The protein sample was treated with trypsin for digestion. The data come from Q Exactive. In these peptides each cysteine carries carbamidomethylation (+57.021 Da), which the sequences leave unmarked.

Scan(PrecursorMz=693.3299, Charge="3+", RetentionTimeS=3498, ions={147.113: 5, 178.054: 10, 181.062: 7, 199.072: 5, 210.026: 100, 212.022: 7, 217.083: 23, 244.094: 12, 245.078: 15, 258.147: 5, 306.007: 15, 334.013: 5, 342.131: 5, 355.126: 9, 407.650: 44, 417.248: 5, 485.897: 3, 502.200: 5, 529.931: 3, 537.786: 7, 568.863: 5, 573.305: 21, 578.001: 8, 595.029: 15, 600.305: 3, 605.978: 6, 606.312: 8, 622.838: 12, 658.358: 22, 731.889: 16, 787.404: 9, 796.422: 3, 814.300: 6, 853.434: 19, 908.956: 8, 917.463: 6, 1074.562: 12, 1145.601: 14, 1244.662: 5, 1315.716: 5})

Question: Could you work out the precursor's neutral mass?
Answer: Computed: 2076.968 Da. Method: (m/z − 1.00728) × 3.

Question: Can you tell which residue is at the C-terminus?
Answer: K = lysine.

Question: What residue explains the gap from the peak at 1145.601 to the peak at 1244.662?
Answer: Gap of 99.061 observed, consistent with residue mass 99.068 for valine (V).

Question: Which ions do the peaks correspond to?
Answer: y1 +K (147.113) | y4 +AAQ (417.248) | y10 (1074.562) | y10^2+ (537.786) | y11 +A (1145.601) | y11^2+ (573.305) | y12 +V (1244.662) | y12^2+ (622.838) | y13 +A (1315.716) | y13^2+ (658.358) | y14^2+ +F (731.889) | y16^2+ +DQ (853.434) | y17^2+ +Q (917.463) | b2 +DE (245.078) | y2-17 (258.147) | y6-17 (600.305) | y15-17^2+ (787.404) | y17-17^2+ (908.956) | b3-18 (355.126) | a2 (217.083) | internal-QD (244.094)

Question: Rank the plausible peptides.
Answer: DEQDQFAVASQNKAEAAQK - very high

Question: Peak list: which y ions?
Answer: y1, y4, y10, y11, y12, y13, y14, y16 and y17.

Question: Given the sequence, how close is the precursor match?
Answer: By calculation the m/z is 693.3310, which means an error of -1.6 ppm.

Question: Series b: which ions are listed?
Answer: b2.